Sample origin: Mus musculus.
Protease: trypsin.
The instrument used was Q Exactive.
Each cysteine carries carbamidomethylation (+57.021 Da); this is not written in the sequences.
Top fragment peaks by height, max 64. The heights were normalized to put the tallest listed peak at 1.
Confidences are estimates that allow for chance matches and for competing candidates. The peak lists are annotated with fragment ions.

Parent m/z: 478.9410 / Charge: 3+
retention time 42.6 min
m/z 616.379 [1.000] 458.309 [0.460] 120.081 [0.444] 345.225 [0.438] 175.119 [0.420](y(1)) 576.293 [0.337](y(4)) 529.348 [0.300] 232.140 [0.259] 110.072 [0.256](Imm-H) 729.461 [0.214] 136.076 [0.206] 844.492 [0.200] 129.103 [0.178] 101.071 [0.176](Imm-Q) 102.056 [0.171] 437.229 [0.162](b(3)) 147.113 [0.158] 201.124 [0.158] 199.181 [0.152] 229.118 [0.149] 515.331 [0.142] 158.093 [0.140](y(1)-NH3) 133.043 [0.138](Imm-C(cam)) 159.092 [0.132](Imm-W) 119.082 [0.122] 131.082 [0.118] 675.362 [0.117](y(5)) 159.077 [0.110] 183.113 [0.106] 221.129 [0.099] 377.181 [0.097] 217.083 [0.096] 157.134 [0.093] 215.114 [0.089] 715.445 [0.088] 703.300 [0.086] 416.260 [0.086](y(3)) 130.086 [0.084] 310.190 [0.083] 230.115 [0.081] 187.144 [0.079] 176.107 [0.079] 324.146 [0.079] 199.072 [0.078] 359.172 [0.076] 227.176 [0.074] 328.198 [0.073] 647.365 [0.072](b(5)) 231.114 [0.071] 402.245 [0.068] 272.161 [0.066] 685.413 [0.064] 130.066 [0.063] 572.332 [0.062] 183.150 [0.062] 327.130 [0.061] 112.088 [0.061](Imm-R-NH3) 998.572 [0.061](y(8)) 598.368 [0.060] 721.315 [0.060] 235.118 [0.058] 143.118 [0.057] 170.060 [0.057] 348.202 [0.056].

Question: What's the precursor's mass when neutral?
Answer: The neutral mass is 1433.801 Da, from (m/z − 1.00728) × 3.

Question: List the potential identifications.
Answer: LWHPLLVCQIR 99%

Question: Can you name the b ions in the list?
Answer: b3 and b5.